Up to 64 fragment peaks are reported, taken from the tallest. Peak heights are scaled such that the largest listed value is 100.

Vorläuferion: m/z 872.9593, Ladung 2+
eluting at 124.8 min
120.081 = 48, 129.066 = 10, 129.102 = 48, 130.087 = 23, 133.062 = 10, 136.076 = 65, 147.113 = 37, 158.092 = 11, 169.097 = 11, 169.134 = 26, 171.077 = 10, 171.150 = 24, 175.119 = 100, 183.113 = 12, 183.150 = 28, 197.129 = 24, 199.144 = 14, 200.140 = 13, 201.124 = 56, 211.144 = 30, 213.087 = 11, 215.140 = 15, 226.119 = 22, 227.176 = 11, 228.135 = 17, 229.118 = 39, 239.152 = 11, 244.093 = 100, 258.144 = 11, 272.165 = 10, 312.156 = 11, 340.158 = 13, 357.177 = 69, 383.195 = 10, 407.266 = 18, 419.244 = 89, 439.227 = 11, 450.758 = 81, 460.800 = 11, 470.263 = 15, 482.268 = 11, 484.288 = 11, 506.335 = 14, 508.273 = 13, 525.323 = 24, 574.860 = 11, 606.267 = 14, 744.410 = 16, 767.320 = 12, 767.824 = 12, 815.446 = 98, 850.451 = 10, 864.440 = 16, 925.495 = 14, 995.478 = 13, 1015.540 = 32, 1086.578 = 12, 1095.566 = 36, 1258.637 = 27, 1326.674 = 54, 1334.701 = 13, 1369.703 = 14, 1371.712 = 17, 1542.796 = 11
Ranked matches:
1. DQIIYPDRPLDMIR: almost certain
Modifications: none | Chemical formula: C77H125N21O23S | Calculated monoisotopic mass: 1743.8978 Da | Protein match: Peroxisomal Membrane Protein related (pmp-2, Q18598) | Location: 523-536 | Measured neutral mass: 1743.904 Da
Annotated peaks:
- y1, 175.119
- y3, 419.244
- y6, 744.410
- y7++, 450.758
- y8, 1015.540
- y8++, 508.273
- y13++, 815.446
- b2, 244.093
- b3, 357.177
- b4, 470.263
- b11, 1326.674
- y1-NH3, 158.092
- y9-NH3, 1095.566
- y10-NH3, 1258.637
- y11-NH3, 1371.712
- p-NH3++, 864.440
- internal PL-CO, 183.150
- internal LD-CO, 201.124
- internal PL, 211.144
- internal PD, 213.087
- internal II, 227.176
- internal LD, 229.118
- imm Y, 136.076

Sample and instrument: Organisms in this study: Caenorhabditis elegans and Homo sapiens. Digestion protease: trypsin. Run on Q Exactive HF, fragmented with HCD.